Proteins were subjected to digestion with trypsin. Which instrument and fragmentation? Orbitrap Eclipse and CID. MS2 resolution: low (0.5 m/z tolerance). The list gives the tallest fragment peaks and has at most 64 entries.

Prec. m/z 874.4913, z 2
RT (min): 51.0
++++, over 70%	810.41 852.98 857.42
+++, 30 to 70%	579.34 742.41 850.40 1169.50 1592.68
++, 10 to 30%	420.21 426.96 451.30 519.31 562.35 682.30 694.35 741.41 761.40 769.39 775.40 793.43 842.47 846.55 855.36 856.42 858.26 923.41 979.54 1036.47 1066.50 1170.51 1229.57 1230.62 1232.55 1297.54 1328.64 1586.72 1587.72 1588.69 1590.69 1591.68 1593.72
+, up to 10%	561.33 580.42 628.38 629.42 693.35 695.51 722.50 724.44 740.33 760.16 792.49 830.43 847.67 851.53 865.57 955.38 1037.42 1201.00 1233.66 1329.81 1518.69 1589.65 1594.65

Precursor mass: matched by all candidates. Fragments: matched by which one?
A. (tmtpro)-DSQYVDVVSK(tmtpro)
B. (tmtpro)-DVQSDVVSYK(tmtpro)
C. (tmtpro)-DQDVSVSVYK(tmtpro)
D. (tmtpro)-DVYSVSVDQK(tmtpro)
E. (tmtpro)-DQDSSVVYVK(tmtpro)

D, peptide (tmtpro)-DVYSVSVDQK(tmtpro). The b and y ion matches total 5 for A, 6 for B, 5 for C, 15 for D and 5 for E.

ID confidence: 99%
Explained peaks: 420.21 b1, 451.30 y1, 519.31 b2, 561.33 y2-H2O, 562.35 y2-NH3, 579.34 y2, 580.42 y2 isotope, 682.30 b3, 694.35 y3, 695.51 y3 isotope, 741.41 a4, 769.39 b4, 775.40 y4-H2O, 793.43 y4, 850.40 b5-H2O, 851.53 b5-H2O isotope, 865.57 prec-H2O^2+, 955.38 b6, 979.54 y6, 1036.47 b7-H2O, 1037.42 b7-H2O isotope, 1066.50 y7, 1169.50 b8, 1170.51 b8 isotope, 1229.57 y8, 1230.62 y8 isotope, 1297.54 b9, 1328.64 y9, 1329.81 y9 isotope